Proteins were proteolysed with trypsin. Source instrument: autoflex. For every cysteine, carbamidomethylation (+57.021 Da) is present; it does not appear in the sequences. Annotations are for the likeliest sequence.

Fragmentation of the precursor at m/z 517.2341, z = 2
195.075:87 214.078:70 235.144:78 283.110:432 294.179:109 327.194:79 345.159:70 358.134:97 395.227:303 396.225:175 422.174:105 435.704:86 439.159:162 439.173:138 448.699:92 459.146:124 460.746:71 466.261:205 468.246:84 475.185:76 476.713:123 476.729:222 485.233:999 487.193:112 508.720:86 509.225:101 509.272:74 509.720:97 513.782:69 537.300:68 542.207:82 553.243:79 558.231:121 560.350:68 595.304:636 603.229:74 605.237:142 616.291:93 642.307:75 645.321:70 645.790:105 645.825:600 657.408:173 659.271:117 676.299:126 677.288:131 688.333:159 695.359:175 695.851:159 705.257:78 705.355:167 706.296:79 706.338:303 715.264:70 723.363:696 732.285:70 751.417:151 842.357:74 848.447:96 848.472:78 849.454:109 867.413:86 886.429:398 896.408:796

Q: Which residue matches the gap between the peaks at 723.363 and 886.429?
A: The spacing of 163.066 matches tyrosine (Y), whose residue mass is 163.063.

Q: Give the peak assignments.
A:
m/z 294.179: y2
m/z 395.227: y3
m/z 466.261: y4
m/z 595.304: y5
m/z 723.363: y6
m/z 886.429: y7
m/z 439.159: b3
m/z 705.355: y6-H2O
m/z 706.338: y6-NH3
m/z 283.110: a2
m/z 485.233: precursor-CH4SO 2+
m/z 508.720: precursor-NH3 2+
m/z 509.225: precursor-NH3 2+ isotope

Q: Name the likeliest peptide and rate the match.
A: M[Oxidation]YQEATFK
ID confidence: 99%

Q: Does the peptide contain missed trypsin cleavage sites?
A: It has none.

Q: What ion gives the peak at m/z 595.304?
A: The signal at m/z 595.304 is annotated y5: the last 5 residues (EATFK), charge 1+.

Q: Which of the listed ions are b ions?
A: b3.